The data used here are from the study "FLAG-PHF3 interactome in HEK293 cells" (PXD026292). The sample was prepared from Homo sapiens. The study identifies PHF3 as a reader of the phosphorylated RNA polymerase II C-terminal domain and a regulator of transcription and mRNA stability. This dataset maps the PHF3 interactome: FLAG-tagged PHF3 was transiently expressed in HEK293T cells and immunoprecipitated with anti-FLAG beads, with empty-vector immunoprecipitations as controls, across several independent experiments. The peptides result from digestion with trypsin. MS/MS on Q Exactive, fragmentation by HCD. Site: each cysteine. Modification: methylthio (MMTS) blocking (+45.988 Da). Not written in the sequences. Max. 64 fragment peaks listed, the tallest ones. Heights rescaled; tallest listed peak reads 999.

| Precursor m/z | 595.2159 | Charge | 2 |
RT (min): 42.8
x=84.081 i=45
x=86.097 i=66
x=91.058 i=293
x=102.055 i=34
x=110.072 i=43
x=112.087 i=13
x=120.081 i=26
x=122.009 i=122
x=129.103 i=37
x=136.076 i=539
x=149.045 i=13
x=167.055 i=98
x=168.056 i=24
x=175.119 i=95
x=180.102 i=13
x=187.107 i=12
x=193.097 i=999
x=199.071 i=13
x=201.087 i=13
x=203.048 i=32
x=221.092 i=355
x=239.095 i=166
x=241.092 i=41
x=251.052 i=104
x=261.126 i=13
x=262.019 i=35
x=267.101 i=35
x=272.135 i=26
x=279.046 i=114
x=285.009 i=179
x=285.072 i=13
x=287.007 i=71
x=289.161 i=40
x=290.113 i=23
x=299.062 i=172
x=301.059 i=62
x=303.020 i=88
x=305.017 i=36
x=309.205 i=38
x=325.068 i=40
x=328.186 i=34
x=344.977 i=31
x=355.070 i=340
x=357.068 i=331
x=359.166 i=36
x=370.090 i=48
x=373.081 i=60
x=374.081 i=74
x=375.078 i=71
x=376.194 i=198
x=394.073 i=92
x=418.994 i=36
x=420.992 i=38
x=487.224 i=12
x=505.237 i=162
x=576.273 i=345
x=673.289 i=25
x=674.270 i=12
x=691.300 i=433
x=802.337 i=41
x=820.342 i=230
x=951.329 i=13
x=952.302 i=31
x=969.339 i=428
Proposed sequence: GYCEDAESNR
Probability correct: 99%
Mods: only the fixed ones
Monoisotopic mass: 1188.4176 Da
Precursor mass error: -0.3 ppm
Bonds covered: 8 of 9
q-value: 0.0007
Protein match: PHD finger protein 3 (PHF3, Q92576)
Protein positions: 400-409
Taxon: Homo sapiens
Precursor neutral mass: 1188.417 Da
Cleavage: one end was not made by the enzyme
Ion assignments: 175.12: y1, 289.16: y2, 376.19: y3, 505.24: y4, 576.27: y5, 691.30: y6, 820.34: y7, 969.34: y8, 221.09: b2, 370.09: b3, 272.14: y2-NH3, 359.17: y3-NH3, 487.22: y4-H2O, 673.29: y6-H2O, 674.27: y6-NH3, 802.34: y7-H2O, 951.33: y8-H2O, 193.10: a2, 201.09: internal-AE, 251.05: internal-CE-CO, 279.05: internal-CE, 394.07: internal-CED, 102.06: imm E, 112.09: imm R-NH3, 136.08: imm Y